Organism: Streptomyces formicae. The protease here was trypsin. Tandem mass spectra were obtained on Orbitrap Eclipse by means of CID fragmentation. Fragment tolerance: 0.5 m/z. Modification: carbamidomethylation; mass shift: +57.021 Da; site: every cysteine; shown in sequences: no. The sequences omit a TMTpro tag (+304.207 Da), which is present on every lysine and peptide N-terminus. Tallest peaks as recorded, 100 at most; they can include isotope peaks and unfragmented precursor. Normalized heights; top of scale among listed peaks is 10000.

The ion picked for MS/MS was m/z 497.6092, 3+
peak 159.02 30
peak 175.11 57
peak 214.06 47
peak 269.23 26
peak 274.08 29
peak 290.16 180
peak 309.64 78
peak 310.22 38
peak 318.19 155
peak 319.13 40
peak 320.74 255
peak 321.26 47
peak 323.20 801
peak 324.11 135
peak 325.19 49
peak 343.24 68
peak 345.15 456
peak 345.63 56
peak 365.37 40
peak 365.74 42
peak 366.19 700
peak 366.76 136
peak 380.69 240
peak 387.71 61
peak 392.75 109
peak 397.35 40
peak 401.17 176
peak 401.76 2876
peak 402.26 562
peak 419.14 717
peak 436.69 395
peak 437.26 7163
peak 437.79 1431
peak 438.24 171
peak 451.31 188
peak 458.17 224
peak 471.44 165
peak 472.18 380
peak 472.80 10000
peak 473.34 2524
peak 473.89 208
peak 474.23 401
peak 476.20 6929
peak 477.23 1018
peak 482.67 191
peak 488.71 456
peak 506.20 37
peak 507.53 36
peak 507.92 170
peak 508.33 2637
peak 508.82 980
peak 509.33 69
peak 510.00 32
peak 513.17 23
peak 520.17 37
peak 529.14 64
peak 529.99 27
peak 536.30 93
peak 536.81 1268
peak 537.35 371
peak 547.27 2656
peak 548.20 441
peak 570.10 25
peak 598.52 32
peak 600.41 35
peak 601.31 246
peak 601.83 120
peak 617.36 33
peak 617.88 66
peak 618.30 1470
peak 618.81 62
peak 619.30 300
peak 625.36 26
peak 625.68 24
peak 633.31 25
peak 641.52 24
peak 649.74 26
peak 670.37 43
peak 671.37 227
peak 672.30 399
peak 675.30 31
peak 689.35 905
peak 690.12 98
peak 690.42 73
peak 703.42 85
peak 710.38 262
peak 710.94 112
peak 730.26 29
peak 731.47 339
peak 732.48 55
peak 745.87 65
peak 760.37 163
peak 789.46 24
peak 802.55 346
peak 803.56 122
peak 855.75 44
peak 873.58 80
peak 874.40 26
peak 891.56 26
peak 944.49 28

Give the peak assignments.
472.80 b7++; 437.26 y9++ or b6++; 476.20 y4+; 401.76 b5++; 547.27 y5+; 508.33 b8++; 618.30 y6+ or b3+; 536.81 b9++; 477.23 y4+ M+1; 689.35 y7+; 419.14 y3+; 345.15 y7++; 548.20 y5+ M+1; 672.30 y7-NH3+; 802.55 b5+; 731.47 b4+; 380.69 y8++; 671.37 y7-H2O+; 458.17 y4-H2O+; 803.56 b5+ M+1; 732.48 b4+ M+1

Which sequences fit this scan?
LAELAAAAGEDR
Probability correct: 99%